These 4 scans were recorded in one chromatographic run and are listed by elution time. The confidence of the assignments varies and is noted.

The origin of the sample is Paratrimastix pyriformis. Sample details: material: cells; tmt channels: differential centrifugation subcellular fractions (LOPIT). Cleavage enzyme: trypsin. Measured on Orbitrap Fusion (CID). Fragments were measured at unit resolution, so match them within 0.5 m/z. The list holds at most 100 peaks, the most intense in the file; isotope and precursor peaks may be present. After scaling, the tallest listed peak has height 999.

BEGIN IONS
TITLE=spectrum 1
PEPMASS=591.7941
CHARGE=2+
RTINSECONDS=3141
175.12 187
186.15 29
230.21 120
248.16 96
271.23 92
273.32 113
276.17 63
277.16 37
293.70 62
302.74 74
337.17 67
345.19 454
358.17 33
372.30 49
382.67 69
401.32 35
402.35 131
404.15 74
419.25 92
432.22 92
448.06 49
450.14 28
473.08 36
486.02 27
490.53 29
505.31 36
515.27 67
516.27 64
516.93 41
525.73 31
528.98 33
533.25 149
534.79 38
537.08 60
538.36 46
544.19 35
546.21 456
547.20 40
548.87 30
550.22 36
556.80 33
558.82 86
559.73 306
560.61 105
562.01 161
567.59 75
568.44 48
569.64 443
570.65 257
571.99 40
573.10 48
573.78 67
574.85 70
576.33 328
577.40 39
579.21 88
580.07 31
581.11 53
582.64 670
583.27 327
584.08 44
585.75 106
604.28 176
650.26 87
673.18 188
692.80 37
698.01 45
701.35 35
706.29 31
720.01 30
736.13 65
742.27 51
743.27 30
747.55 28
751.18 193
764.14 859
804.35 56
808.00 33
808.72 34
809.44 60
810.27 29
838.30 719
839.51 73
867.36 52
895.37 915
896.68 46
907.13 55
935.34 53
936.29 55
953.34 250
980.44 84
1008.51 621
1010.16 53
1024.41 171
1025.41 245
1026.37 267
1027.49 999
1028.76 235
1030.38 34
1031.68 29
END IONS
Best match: (+229.16)-DSTAC(+57.02)MIR
Confidence: confident, 99%
Modifications: a TMT 6/10/11-plex tag on the N-terminus and carbamidomethylation on C5
Monoisotopic mass: 1181.5736 Da
Taxon: Paratrimastix pyriformis
Explained peaks: 895.37 b6, 838.30 y7, 582.64 precursor-H2O++, 1008.51 b7, 345.19 b1, 175.12 y1, 604.28 b4, 533.25 b3, 419.25 y3, 432.22 b2, 271.23 y2-NH3, 579.21 y4, 650.26 y5, 980.44 a7, 404.15 a2, 515.27 b3-H2O, 867.36 a6, 505.31 a3, 580.07 y4 M+1

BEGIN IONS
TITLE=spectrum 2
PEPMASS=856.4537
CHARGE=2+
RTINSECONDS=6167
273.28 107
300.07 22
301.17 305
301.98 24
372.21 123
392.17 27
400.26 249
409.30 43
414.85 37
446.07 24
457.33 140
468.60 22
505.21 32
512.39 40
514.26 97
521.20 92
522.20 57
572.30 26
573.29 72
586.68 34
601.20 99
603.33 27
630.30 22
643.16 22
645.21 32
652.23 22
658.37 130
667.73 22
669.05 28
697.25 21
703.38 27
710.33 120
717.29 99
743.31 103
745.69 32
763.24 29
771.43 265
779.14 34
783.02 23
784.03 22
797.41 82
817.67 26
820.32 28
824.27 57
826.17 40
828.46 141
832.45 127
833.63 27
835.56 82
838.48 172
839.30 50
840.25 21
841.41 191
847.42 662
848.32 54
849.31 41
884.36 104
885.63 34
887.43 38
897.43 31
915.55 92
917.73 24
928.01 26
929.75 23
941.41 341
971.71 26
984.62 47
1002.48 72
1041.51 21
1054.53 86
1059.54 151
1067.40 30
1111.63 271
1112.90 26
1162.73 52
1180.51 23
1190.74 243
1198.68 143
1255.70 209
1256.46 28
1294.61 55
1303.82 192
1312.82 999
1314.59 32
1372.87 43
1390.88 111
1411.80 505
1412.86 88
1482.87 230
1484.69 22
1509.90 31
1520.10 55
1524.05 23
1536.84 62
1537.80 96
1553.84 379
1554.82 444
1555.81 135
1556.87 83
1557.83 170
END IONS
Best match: (+229.16)-AVGGSGLGSSGMLSFR
Confidence: confident, 99%
Modifications: a TMT 6/10/11-plex tag on the N-terminus
Monoisotopic mass: 1710.8926 Da
Taxon: Paratrimastix pyriformis
Termini: one end was not made by the enzyme
Explained peaks: 1312.82 y14, 847.42 precursor-H2O++, 1411.80 y15, 941.41 y9, 301.17 b1, 1111.63 y11, 771.43 b7, 400.26 b2, 1190.74 b12, 1255.70 y13, 1303.82 b13, 1059.54 b11, 1198.68 y12, 828.46 b8, 457.33 b3, 658.37 b6, 372.21 a2, 710.33 y6, 1390.88 b14, 273.28 a1, 884.36 y8, 601.20 b5, 514.26 b4, 1537.80 b15, 915.55 b9, 1412.86 y15 M+1, 1054.53 y10, 797.41 y7, 1002.48 b10, 573.29 a5, 1294.61 y14-H2O, 984.62 b10-H2O, 1372.87 b14-H2O, 409.30 y3, 505.21 y4-NH3, 897.43 b9-H2O, 392.17 y3-NH3, 1180.51 y12-H2O, 630.30 a6, 1041.51 b11-H2O

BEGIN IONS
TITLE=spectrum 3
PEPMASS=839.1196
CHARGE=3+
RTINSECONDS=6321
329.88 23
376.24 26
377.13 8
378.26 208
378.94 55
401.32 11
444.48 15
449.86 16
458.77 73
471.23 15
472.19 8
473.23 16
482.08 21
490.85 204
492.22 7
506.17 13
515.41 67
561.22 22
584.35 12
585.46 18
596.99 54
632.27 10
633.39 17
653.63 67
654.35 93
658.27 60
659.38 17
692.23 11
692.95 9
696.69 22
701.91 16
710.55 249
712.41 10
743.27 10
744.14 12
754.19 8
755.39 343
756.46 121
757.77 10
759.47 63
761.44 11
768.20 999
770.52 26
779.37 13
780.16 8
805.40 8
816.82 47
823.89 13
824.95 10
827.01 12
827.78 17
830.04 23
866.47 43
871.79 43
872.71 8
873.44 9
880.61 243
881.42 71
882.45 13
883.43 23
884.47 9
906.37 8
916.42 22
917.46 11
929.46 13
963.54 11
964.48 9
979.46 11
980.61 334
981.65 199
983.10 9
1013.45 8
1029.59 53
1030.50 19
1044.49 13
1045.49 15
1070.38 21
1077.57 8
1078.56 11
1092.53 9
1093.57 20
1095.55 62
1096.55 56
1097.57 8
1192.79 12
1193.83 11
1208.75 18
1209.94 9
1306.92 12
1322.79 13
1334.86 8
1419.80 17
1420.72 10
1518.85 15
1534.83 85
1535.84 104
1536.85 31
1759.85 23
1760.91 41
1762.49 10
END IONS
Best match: (+229.16)-LDYASHIYNLDPQPPANK(+229.16) selected as M+1
Confidence: confident, 99%
Modifications: a TMT 6/10/11-plex tag on the N-terminus and a TMT 6/10/11-plex tag on K18
Monoisotopic mass: 2513.3320 Da
Taxon: Paratrimastix pyriformis
Explained peaks: 768.20 b11++, 755.39 y5, 980.61 y7, 710.55 b10++, 880.61 b13++, 378.26 y5++, 490.85 y7++, 981.65 y7 M+1, 756.46 y5 M+1, 1534.83 b11, 458.77 b6++, 515.41 b7++, 1095.55 y8, 658.27 y4, 596.99 b8++, 1029.59 b7, 816.82 b12++, 866.47 y6-NH3, 376.24 y1, 329.88 y4++, 883.43 y6, 1759.85 b13, 561.22 y3, 916.42 b6, 1070.38 b17++, 1030.50 b7 M+1, 659.38 y4 M+1, 917.46 b6 M+1, 884.47 y6 M+1, 377.13 y1 M+1

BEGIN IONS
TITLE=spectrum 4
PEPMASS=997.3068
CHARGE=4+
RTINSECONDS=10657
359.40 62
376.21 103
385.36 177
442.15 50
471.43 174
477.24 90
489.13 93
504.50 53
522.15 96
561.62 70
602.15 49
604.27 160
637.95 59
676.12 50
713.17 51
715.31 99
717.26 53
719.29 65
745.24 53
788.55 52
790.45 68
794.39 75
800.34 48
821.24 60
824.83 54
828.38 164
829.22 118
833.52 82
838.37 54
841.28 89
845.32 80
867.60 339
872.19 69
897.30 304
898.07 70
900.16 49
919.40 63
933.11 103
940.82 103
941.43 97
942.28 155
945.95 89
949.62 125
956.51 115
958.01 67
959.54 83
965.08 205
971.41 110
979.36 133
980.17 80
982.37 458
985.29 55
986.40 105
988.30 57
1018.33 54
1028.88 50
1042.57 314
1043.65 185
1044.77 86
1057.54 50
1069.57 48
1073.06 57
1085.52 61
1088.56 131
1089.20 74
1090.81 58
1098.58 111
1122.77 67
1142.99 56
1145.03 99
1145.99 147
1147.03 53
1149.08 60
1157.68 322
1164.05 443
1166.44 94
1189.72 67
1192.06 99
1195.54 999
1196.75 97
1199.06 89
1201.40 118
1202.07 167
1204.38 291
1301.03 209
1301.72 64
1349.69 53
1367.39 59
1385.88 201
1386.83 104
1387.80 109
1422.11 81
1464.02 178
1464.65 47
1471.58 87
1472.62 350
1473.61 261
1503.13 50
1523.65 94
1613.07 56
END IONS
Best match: (+229.16)-GADIEILTPN(+0.98)GGDLTIADFVK(+229.16)PDYIIANTIPIR selected as M+1
Confidence: tentative, 60%
Runners-up: (+229.16)-GADIEILTPNGGDLTIADFVK(+229.16)PDYIIAN(+0.98)TIPIR selected as M+1 [doubtful, 5%]; another sequence or form [doubtful, 35%]
Explained peaks, assuming the first: 1195.54 y19++, 1472.62 y25++, 1042.57 b8, 897.30 y8 or b16-H2O++, 1301.03 b21++, 1385.88 y12, 1043.65 b8 M+1, 385.36 y3, 471.43 b7++, 828.38 b6, 1088.56 y17++, 949.62 y24+++, 1386.83 y12 M+1, 715.31 b5, 1145.03 y18++, 941.43 b7 or b17++, 872.19 y13++